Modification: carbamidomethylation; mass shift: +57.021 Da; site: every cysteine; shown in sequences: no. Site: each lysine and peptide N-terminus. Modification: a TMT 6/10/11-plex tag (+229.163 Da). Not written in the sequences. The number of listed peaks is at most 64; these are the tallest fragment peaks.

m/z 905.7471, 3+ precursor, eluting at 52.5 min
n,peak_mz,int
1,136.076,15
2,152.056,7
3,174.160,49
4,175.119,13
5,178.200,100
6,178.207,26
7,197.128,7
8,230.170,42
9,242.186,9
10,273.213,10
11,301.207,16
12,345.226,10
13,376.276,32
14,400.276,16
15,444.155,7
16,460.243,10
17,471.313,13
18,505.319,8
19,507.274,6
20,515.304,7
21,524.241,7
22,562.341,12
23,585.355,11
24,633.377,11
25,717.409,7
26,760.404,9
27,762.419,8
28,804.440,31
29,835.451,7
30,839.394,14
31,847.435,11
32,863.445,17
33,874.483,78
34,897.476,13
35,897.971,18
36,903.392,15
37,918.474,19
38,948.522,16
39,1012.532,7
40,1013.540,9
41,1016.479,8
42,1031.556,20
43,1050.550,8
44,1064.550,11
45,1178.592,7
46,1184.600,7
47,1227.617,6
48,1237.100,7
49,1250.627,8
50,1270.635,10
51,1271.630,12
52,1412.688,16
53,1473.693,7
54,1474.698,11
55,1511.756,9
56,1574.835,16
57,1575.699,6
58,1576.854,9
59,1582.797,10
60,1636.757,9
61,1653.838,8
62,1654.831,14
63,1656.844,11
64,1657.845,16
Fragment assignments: 175.119 y1 +R | 345.226 y3 +GI | 717.409 y6 +MIQ | 804.440 y7 +S | 1012.532 y9 +HA | 1270.635 y12 +SGN | 524.241 b2 +M[+15.9949]M[+15.9949] | 460.243 b2-CH4SO | 903.392 b6-CH4SO | 1016.479 b7-CH4SO | 136.076 Y immonium | 230.170 intact tag | 1013.540 y9 13C | 1271.630 y12 13C
Rank 1: M[+15.9949]M[+15.9949]PGCEIYSDSGNHASMIQGIR [90%]
Chemical formula: C108[13C]4H180N31[15N]O38S4
Share of listed intensity explained: 20%
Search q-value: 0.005
Measured neutral mass: 2714.219 Da
Order not fixed by the main ion series: M1-M2, P3-D10, S11-N13, H14-A15, M17-Q19, G20-I21

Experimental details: The material is from Mus musculus. Experimental condition: run type: fraction series; material: liver; genotype: Hlcs floxed; time: 24 h fasted; tmt mix: eGFP-injected control and iCre-injected Hlcs liver knockout; fraction: 18. The sample was digested using trypsin. Peptides were fragmented with HCD and the spectra were recorded on Orbitrap Fusion Lumos.